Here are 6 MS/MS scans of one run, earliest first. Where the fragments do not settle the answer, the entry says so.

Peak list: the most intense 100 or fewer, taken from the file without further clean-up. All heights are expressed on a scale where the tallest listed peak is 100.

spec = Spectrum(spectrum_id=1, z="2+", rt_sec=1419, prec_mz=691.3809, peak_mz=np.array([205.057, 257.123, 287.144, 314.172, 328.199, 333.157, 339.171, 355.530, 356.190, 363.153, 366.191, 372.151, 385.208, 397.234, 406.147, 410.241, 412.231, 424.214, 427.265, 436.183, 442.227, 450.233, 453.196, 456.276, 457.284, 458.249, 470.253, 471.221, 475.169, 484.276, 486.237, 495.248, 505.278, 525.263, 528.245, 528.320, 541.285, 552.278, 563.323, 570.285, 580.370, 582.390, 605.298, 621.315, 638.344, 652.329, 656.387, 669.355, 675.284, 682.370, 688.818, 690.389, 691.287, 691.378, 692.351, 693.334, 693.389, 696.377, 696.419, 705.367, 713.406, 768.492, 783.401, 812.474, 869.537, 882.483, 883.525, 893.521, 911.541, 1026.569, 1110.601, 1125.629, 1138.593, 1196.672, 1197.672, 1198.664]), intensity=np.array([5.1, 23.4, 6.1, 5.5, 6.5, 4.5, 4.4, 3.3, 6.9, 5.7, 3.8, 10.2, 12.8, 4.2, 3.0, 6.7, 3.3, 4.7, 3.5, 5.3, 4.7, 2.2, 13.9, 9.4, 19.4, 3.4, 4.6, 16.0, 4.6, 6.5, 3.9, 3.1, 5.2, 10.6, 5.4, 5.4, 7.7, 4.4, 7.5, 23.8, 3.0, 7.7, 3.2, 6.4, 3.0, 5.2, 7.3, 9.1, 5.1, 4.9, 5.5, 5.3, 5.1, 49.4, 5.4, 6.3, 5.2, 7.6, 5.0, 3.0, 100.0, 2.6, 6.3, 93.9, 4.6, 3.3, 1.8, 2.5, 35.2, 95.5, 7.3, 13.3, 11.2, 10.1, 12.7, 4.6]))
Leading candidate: GQAVDVVGQAGRPK 0.99
Calculated monoisotopic mass: 1380.7474 Da; Explained intensity: 73%; Neutral mass: 1380.747 Da
Matched peaks:
y4	457.284
y5	528.320
y6	656.387
y7	713.406
y8	812.474
y9	911.541
y9^2	456.276
y10	1026.569
y11	1125.629
y11^2	563.323
y12	1196.672
b3	257.123
b4	356.190
b5	471.221
b6	570.285
b7	669.355
b12	1138.593
y7-NH3	696.377
y10-NH3^2	505.278
b4-NH3	339.171
b6-H2O	552.278
b7-NH3	652.329
a4	328.199
a12	1110.601
parent-H2O^2	682.370
parent^2	691.378
int VDV	314.172
int AVDV	385.208
y12+i	1197.672
y12+2i	1198.664

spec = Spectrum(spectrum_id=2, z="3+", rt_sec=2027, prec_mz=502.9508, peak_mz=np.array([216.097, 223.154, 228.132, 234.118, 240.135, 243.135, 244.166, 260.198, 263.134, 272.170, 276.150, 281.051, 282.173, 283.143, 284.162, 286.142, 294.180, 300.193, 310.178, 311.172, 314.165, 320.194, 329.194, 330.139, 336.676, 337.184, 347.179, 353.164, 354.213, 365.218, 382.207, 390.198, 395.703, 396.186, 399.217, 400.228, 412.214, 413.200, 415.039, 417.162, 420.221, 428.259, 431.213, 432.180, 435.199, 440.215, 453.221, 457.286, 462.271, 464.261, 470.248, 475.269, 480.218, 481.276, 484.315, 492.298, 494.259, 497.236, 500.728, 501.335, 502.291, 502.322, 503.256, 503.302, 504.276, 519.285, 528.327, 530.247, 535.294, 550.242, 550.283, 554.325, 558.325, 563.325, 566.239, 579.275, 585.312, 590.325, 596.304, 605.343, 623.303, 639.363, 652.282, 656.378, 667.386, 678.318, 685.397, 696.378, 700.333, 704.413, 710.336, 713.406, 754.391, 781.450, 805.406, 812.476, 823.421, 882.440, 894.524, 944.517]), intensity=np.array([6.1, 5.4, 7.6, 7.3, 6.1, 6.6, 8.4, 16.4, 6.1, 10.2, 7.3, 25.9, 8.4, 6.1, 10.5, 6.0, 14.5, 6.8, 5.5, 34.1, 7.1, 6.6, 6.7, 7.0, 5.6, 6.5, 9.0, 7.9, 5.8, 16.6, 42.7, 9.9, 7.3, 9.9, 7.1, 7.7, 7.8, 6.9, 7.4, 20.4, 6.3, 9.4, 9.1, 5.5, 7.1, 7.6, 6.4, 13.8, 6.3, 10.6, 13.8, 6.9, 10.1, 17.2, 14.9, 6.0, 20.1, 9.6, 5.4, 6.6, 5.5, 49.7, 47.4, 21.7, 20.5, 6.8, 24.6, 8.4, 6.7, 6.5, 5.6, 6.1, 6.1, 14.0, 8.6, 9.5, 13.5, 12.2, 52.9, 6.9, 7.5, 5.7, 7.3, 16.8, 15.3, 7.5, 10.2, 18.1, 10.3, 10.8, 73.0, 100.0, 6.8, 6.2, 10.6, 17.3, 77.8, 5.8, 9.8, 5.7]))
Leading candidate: (+26.02)-VGQAVDVVGQAGRPK 0.90
Calculated monoisotopic mass: 1505.8314 Da; Explained intensity: 31%; Neutral mass: 1505.831 Da
Matched peaks:
y2	244.166
y4	457.286
y5	528.327
y6	656.378
y7	713.406
y8	812.476
y11^2	563.325
b3	311.172
b4	382.207
b5	481.276
b6	596.304
y6-NH3	639.363
y7-NH3	696.378
y9-NH3	894.524
y11-H2O^2	554.325
y12-NH3^2	590.325
b6-NH3	579.275
a4	354.213
int AVD	286.142

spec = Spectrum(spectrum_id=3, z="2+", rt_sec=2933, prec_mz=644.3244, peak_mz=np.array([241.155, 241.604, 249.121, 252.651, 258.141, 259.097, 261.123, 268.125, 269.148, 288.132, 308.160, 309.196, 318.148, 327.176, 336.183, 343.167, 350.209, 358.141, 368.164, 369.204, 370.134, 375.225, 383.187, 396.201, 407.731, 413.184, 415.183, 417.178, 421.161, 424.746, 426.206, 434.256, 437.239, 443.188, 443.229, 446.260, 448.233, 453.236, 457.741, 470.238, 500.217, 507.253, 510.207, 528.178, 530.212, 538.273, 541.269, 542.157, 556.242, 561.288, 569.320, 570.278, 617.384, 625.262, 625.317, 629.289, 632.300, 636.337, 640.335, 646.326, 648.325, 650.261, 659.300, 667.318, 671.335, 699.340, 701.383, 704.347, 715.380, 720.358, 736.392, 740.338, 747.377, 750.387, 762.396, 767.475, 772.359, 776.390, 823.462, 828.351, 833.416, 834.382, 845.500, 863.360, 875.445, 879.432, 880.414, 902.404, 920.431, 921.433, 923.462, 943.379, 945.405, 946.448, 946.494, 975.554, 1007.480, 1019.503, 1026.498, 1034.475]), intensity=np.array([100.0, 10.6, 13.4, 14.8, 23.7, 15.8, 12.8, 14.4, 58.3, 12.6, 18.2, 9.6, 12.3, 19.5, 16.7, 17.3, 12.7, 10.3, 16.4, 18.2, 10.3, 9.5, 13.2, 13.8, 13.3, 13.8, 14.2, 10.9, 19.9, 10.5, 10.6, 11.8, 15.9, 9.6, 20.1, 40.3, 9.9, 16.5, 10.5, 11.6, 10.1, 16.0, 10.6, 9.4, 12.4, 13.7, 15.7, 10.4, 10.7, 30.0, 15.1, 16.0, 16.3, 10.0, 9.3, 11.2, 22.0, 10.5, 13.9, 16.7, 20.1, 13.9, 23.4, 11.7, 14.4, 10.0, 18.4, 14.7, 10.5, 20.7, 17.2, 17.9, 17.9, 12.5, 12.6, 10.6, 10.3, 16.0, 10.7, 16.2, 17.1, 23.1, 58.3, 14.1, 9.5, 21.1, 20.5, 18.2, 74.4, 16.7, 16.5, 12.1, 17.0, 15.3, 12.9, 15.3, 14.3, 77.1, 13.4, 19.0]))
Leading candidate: (+26.02)-ELVSNASDALDK 0.80
Neutral mass: 1286.634 Da
Matched peaks:
y3	375.225
y4	446.260
y5	561.288
y6	648.325
y8	833.416
y9	920.431
y10	1019.503
b2	269.148
b6	640.335
b10	1026.498
y9-H2O	902.404
b3-H2O	350.209
b4-H2O	437.239
a2	241.155
int DALD	415.183
y9+i	921.433

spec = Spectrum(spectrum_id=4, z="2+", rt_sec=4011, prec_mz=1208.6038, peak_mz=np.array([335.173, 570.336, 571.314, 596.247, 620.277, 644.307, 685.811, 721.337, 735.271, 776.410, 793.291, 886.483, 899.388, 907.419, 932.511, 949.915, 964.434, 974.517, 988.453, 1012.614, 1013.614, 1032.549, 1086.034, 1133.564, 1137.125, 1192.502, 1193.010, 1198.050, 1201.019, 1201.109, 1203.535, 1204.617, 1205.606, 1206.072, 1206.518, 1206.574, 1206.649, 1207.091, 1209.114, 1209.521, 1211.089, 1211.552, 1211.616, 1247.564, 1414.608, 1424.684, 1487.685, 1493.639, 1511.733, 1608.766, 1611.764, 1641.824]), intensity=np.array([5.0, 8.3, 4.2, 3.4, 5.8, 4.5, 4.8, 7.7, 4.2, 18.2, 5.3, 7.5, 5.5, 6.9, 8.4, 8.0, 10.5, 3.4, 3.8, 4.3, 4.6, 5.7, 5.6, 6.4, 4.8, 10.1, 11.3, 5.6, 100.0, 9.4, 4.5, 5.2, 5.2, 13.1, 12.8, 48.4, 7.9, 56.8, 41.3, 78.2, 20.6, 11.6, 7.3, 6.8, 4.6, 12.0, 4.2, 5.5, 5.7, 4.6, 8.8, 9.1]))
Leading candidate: LYETALLTSGFSLDEPNTFAAR 0.60
Neutral mass: 2415.193 Da
Matched peaks:
y7	776.410
y10	1133.564
y13	1424.684
b14	1511.733
b9-H2O	974.517

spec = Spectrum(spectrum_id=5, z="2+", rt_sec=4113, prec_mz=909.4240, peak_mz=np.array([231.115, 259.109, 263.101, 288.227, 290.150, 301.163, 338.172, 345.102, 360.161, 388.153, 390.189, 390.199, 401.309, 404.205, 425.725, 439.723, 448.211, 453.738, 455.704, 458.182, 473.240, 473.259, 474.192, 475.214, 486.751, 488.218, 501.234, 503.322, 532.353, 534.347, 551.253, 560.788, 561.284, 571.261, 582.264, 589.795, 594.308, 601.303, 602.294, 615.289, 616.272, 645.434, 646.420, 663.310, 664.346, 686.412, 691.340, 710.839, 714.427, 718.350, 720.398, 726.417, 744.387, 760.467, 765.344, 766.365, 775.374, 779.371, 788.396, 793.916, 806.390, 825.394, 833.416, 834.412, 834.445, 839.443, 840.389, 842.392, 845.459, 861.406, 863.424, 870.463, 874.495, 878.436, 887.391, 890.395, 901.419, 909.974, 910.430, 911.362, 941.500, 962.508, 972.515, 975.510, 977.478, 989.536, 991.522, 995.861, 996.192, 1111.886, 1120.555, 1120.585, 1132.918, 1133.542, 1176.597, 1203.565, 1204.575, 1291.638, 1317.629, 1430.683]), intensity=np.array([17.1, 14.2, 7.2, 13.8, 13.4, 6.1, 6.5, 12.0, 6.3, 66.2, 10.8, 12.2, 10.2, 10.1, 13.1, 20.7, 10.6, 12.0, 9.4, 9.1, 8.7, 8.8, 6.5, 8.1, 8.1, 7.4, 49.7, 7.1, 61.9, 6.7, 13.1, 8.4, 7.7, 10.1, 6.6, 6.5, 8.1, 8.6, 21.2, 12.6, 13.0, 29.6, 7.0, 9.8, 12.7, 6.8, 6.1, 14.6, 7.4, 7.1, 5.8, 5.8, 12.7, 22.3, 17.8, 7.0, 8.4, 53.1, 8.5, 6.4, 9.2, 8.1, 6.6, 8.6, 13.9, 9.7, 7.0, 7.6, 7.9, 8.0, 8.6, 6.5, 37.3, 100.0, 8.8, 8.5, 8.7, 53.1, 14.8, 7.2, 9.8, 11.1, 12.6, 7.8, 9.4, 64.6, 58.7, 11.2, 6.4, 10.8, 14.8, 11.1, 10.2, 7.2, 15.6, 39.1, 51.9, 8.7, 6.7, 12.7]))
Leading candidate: (+26.02)-TMEINPENSIMDELR 0.90
Calculated monoisotopic mass: 1816.8335 Da; Explained intensity: 22%; Neutral mass: 1816.833 Da
Matched peaks:
y5	663.310
y7	863.424
y8	977.478
y10	1203.565
y10^2	602.294
y11	1317.629
y12	1430.683
b2	259.109
b3	388.153
b4	501.234
b5	615.289
a2	231.115
a3	360.161
a4	473.240
y10+i	1204.575

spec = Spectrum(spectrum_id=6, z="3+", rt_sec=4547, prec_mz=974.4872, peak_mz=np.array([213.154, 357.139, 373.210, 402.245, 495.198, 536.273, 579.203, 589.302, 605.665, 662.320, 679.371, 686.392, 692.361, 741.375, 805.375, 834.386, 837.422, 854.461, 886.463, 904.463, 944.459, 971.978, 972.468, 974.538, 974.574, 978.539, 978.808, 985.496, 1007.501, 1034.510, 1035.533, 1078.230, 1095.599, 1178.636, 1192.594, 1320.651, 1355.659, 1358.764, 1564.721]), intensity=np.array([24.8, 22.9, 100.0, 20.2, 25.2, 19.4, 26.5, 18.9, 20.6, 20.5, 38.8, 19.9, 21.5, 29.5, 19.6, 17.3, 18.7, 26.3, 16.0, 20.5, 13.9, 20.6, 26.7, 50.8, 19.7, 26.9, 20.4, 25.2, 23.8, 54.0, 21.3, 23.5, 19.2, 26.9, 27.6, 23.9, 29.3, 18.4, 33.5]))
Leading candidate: VIEN(+0.98)ANVIMATYEDPLLGDVQVYPEK 0.45; alternatively VIENAN(+0.98)VIMATYEDPLLGDVQVYPEK 0.40
Neutral mass: 2920.440 Da
Matched peaks for the leading candidate:
y3	373.210
y4	536.273
y9	1034.510
y12^2	679.371
b7	741.375
b8	854.461
b9	985.496
b12	1320.651
b14	1564.721
b8-NH3	837.422

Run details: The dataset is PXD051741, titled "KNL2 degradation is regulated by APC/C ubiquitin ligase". Material from Arabidopsis thaliana was analysed. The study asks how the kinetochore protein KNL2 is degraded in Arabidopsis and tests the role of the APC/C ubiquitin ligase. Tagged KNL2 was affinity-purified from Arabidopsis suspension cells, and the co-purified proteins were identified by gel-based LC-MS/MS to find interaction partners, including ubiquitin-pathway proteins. Experimental condition: extract: IgG bead affinity purification, in-gel tryptic digest. Enzyme used for proteolysis: trypsin. Mass spectrometer used: maXis.